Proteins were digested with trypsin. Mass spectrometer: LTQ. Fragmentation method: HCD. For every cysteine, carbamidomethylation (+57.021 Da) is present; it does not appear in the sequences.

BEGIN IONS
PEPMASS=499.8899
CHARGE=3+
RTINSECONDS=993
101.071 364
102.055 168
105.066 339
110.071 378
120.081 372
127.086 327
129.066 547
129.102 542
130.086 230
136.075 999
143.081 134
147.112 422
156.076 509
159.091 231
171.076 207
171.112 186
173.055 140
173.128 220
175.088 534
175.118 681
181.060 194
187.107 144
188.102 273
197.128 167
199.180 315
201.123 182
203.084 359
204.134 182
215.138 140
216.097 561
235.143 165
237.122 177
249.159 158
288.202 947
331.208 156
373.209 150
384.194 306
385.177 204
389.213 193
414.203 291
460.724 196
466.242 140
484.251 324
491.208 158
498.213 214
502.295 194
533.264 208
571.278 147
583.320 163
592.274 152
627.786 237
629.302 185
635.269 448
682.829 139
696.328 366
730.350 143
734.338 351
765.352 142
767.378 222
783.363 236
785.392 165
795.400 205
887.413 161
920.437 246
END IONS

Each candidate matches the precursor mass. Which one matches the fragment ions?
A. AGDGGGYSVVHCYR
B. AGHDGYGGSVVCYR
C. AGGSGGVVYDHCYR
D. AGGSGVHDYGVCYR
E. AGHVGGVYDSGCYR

It is A, AGDGGGYSVVHCYR.

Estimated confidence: 0.99
Annotated peaks: immonium Y = 136.075, y(1)+ = 175.118, a(3)+ = 216.097, b(2)+ = 129.066, y(4)+ = 635.269, immonium H = 110.071, a(2)+ = 101.071, y(5)+ = 734.338, y(7)+ = 920.437, y(11)++ = 627.786, y(3)+ = 498.213, y(7)++ = 460.724